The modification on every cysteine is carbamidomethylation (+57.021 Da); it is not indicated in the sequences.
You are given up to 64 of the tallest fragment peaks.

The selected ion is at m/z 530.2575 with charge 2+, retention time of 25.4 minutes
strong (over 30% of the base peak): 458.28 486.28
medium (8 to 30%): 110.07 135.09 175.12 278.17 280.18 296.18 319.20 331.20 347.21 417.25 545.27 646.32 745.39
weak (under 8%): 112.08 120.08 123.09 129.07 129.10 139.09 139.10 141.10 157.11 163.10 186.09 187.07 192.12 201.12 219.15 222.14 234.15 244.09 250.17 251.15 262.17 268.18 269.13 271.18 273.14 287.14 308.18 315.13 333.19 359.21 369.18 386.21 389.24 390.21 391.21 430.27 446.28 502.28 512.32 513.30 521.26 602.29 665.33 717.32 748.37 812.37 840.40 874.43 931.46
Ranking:
- AGGEVTPDSAR (0.99)
Calculated monoisotopic mass: 1058.4993 Da
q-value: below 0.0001
Measured neutral mass: 1058.500 Da
Ions assigned: 129.07 b2, 157.11 y1-H2O, 175.12 y1, 186.09 b3, 273.14 y5^2+, 287.14 a4, 315.13 b4, 333.19 y3, 545.27 y5, 646.32 y6, 745.39 y7, 874.43 y8, 931.46 y9

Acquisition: Sample origin: Mycobacterium tuberculosis H37Rv. The protease here was trypsin. Which instrument? Orbitrap Eclipse.